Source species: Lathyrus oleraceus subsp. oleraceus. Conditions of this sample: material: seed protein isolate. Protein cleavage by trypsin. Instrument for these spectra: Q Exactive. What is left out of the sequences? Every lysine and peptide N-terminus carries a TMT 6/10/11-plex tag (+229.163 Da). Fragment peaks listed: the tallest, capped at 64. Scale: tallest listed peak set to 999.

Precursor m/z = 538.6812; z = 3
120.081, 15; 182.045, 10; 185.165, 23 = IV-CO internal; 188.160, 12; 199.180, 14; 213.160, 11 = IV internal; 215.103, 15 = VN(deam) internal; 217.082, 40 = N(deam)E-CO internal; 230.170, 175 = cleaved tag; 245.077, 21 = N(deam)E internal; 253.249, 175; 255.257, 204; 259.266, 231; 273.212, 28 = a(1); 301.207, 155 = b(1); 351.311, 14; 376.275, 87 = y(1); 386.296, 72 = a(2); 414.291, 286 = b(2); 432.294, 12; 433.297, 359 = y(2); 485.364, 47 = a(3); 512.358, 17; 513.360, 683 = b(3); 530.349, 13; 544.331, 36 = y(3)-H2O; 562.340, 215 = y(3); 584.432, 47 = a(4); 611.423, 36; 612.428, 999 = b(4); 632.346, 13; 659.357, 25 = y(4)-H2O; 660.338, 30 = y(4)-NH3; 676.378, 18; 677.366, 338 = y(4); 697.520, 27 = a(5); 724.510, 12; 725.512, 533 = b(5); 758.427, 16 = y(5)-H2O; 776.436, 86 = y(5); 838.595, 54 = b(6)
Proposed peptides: {"AIVVLLVN(deam)EGK": 0.99}
Modified residues: deamidation on N8 | Molecular formula: C69[13C]8H134N14[15N]2O20 | Theoretical neutral mass: 1613.0169 Da | Intensity explained: 85% | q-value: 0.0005 | Neutral mass: 1613.022 Da | Order not fixed by the main ion series: none